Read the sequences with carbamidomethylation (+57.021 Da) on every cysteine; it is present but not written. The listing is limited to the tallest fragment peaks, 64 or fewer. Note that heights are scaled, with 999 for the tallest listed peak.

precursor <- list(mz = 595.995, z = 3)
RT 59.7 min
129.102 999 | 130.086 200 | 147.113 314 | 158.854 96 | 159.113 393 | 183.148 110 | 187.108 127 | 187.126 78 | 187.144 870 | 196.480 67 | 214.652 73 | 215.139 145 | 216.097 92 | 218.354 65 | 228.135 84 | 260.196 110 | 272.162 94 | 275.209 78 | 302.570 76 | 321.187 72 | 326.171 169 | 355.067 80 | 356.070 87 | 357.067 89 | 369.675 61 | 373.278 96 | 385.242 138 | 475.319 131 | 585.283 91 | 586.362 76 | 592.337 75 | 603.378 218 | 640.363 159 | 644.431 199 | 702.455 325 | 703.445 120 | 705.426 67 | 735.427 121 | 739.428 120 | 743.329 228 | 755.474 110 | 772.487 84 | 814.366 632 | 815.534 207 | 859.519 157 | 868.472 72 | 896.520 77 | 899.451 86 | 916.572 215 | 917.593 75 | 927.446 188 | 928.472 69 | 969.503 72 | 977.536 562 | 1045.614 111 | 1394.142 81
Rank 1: GGDLRDEALSQSALLIK [very strong]
Share of listed intensity explained: 46%
Cleavages seen: 8 of 16
Neutral mass: 1784.963 Da
Identified fragments:
129.102 999 [y1-H2O+] | 130.086 200 [y1-NH3+] | 147.113 314 [y1+] | 158.854 96 [?] | 159.113 393 [?] | 183.148 110 [?] | 187.108 127 [?] | 187.126 78 [?] | 187.144 870 [y3++] | 196.480 67 [?] | 214.652 73 [?] | 215.139 145 [?] | 216.097 92 [?] | 218.354 65 [?] | 228.135 84 [?] | 260.196 110 [y2+] | 272.162 94 [internal ALS] | 275.209 78 [?] | 302.570 76 [?] | 321.187 72 [?] | 326.171 169 [?] | 355.067 80 [?] | 356.070 87 [?] | 357.067 89 [?] | 369.675 61 [?] | 373.278 96 [y3+] | 385.242 138 [internal SALL] | 475.319 131 [?] | 585.283 91 [?] | 586.362 76 [?] | 592.337 75 [?] | 603.378 218 [?] | 640.363 159 [?] | 644.431 199 [y6+] | 702.455 325 [?] | 703.445 120 [?] | 705.426 67 [?] | 735.427 121 [?] | 739.428 120 [?] | 743.329 228 [b7+] | 755.474 110 [?] | 772.487 84 [y7+] | 814.366 632 [b8+] | 815.534 207 [?] | 859.519 157 [y8+] | 868.472 72 [?] | 896.520 77 [?] | 899.451 86 [a9+] | 916.572 215 [?] | 917.593 75 [?] | 927.446 188 [b9+] | 928.472 69 [?] | 969.503 72 [?] | 977.536 562 [?] | 1045.614 111 [?] | 1394.142 81 [?]
Probable co-eluting peptide: SVKPLDVETIVQSLKK (3+), giving b2+ 187.108, y2+ 275.209, y4+ 475.319, y5+ 603.378, b6+ 640.363, b7+ 739.428, y7+ 815.534, b8+ 868.472, y9+ 1045.614

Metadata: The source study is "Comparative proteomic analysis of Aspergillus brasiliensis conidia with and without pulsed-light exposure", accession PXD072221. The sample analysed here came from Aspergillus brasiliensis CBS 101740. Sample conditions: strain: CBS 101740; material: conidia; treatment: untreated control; dose: 0 J/cm2. Cleavage enzyme: trypsin. Mass spectrometer: Q Exactive HF.